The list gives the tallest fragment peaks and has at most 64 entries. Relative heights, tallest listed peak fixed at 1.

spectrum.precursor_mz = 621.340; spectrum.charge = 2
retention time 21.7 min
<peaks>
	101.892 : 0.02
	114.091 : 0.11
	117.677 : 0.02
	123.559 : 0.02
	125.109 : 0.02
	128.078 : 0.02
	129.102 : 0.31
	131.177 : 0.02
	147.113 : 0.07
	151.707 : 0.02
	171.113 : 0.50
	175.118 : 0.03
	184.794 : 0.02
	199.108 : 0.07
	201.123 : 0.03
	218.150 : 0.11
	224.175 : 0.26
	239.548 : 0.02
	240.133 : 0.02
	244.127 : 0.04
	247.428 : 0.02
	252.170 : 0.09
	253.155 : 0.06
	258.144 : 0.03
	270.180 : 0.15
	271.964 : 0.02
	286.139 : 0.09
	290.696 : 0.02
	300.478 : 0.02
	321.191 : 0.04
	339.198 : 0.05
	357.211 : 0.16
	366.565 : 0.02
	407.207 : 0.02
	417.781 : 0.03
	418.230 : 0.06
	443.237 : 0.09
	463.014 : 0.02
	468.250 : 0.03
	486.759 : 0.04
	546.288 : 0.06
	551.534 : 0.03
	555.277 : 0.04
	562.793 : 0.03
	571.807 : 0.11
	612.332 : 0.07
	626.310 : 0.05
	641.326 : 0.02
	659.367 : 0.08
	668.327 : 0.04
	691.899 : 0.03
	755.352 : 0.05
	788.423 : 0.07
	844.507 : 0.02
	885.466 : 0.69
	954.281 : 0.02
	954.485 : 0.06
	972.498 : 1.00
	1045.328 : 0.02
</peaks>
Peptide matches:
* [Acetyl]-VKSPELQAEAK, probable
* VK[Acetyl]SPELQAEAK, outside chance
These differ only in where the modification sits.
Elemental formula: C54H92N14O19
Calculated mass: 1240.6663 Da
Share of listed intensity explained: 64%
Protein match: Apolipoprotein A-II (APOA2, P02652)
Position in protein: 52-62
Precursor neutral mass: 1240.665 Da
Order not shown by the fragments: V1-K2, A8-E9
Marked peaks, assuming the first: 972.498 (y(9)), 885.466 (y(8)), 129.102 (y(1)-H2O), 357.211 (b(3)), 270.180 (b(2)), 218.150 (y(2)), 114.091 (a(1)), 252.170 (b(2)-H2O), 443.237 (y(8)²⁺), 659.367 (y(6)), 612.332 (p-H2O²⁺), 147.113 (y(1)), 788.423 (y(7)), 253.155 (b(2)-NH3), 954.485 (y(9)-H2O), 546.288 (y(5)), 418.230 (y(4)), 339.198 (b(3)-H2O), 668.327 (int PELQAE), 486.759 (y(9)²⁺), 201.123 (y(2)-NH3)

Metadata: Sample origin: Homo sapiens. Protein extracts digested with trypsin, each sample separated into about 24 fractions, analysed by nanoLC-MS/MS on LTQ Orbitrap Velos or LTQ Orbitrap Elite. The digesting enzyme was trypsin. How were the ions fragmented? By HCD.